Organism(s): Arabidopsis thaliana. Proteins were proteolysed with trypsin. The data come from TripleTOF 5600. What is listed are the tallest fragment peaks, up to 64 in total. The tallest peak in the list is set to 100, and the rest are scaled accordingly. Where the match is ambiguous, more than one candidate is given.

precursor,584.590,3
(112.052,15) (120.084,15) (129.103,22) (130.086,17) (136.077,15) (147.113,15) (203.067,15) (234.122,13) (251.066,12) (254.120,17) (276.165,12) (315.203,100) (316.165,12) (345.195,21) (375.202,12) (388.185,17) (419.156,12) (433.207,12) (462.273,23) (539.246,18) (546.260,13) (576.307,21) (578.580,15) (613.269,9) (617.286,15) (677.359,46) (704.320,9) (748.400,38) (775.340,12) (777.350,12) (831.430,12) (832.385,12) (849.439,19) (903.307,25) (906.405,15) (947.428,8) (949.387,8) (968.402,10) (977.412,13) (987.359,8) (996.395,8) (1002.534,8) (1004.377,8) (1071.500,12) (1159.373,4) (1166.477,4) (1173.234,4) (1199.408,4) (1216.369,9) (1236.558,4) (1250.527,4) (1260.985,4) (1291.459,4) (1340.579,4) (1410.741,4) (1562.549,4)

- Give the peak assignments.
  y1 +K 147.11 | y3 +PA 315.20 | y4 +F 462.27 | y5 +N 576.31 | y6 +T 677.36 | y7 +A 748.40 | y8 +T 849.44 | y13^2+ 775.34 | b2 +SD 203.07 | b7 903.31 | b8 +T 1004.38 | y1-H2O 129.10 | y1-NH3 130.09 | y8-H2O 831.43 | b4-H3PO4 419.16 | b8-H3PO4 906.41 | b8-NH3 987.36 | b9-H3PO4 977.41 | parent-H2O^3+ 578.58 | internal FPA 316.17 | internal TATN 388.19 | Imm-F 120.08

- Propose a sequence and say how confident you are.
  SDS(ph)FKEETATNFPAK
Confidence in the match: 95%

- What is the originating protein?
  Uncharacterized protein (AXX17_At4g16310, A0A178UZF5), residues 119 to 133; the same sequence is also encoded elsewhere (other genes: 3).